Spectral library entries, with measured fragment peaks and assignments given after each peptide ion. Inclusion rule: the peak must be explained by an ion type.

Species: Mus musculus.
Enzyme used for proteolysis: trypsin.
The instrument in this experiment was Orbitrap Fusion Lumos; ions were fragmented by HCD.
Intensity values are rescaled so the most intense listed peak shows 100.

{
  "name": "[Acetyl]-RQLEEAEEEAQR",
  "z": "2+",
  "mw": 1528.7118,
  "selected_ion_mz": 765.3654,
  "ions": [[1331.606, 50, "y11+"], [1203.543, 37, "y10+"], [1156.510, 47, "b9+"], [1090.460, 46, "y9+"], [1027.471, 35, "b8+"], [961.428, 44, "y8+"], [898.427, 35, "b7+"], [832.379, 50, "y7+"], [756.850, 74, "parent-NH3++"], [756.365, 41, "parent-H2O++"], [698.341, 33, "b5+"], [632.298, 42, "y5+"], [503.257, 28, "y4+"], [374.214, 49, "y3+"], [175.119, 100, "y1+"]]
}
Posterior probability: 90%